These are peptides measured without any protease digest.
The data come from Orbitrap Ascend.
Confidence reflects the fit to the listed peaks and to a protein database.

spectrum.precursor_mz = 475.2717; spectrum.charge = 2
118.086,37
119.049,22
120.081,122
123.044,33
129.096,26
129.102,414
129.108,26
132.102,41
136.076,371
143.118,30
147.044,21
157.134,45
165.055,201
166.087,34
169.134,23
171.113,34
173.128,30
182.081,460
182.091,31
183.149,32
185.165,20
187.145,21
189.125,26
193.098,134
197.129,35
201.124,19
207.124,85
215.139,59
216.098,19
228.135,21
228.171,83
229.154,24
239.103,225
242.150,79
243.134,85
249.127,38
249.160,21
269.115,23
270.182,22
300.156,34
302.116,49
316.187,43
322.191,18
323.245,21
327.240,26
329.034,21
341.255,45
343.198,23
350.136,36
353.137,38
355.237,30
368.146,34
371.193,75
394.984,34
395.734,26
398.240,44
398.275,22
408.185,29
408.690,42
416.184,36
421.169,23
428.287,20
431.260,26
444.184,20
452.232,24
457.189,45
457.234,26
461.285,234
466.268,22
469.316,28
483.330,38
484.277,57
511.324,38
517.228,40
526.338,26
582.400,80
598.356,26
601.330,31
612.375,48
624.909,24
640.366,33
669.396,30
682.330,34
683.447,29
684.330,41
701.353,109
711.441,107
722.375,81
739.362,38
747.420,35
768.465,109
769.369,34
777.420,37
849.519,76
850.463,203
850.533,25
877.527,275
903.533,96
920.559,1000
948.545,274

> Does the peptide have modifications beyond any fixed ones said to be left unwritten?
No modifications to list.

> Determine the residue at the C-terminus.
That is tyrosine (Y).

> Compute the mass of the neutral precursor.
948.529 Da, from (m/z − 1.00728) × 2.

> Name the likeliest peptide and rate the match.
VKIGALEGY
Match confidence: 99%

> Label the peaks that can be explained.
182.081 y1 | 239.103 y2 | 368.146 y3 | 722.375 y7 | 850.463 y8 | 228.171 b2 | 341.255 b3 | 398.275 b4 | 469.316 b5 | 582.400 b6 | 711.441 b7 | 768.465 b8 | 350.136 y3-H2O | 323.245 b3-H2O | 683.447 a7 | 466.268 precursor-H2O++ | 242.150 int IGA | 300.156 int LEG | 355.237 int IGAL | 371.193 int GALE | 136.076 imm(Y)

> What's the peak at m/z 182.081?
You are looking at y1 at m/z 182.081, which corresponds to the last residue (Y), charge 1+.

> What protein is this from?
Asparagine--tRNA ligase, cytoplasmic (NARS1, O43776), residues 115 to 123.

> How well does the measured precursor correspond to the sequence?
The error is +0.9 ppm relative to the theoretical m/z of 475.2713.

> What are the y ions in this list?
y1, y2, y3, y7 and y8.